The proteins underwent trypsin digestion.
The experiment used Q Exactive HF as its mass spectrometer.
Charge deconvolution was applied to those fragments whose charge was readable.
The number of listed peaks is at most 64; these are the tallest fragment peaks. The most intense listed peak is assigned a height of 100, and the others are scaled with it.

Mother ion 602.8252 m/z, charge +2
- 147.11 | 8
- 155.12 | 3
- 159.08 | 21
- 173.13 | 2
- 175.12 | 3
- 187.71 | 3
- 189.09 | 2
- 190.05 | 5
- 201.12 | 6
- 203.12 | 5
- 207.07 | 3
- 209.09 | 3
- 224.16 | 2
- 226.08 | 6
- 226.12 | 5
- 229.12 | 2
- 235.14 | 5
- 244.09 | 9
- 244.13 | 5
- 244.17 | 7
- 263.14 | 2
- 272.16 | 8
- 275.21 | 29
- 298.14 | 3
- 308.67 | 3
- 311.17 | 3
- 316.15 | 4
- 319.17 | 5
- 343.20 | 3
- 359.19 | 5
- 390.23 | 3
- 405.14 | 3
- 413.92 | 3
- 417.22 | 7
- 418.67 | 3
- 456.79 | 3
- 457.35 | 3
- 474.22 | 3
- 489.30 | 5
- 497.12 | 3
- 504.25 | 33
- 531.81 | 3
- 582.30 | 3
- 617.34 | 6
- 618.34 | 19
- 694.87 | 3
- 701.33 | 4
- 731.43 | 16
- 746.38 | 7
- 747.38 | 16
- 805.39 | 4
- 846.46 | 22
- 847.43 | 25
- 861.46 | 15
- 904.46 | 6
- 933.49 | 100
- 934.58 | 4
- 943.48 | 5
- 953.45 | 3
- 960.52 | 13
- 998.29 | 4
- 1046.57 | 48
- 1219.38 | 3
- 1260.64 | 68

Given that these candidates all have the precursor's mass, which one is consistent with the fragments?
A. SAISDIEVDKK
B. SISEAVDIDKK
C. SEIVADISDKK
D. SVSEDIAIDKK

A (SAISDIEVDKK). The matched b and y ions number 13 for A, 5 for B, 3 for C and 3 for D.

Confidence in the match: 99%
Explained peaks: 147.11 -> y1 +K | 275.21 -> y2 +K | 390.23 -> y3 +D | 489.30 -> y4 +V | 618.34 -> y5 +E | 731.43 -> y6 +I | 846.46 -> y7 +D | 933.49 -> y8 +S | 1046.57 -> y9 +I | 159.08 -> b2 +SA | 272.16 -> b3 +I | 359.19 -> b4 +S | 474.22 -> b5 +D | 244.17 -> a3 | 173.13 -> int(IS-CO) | 201.12 -> int(IS) | 229.12 -> int(DI) | 244.13 -> int(DK) | 298.14 -> int(ISD-H2O) | 316.15 -> int(ISD) | 343.20 -> int(VDK)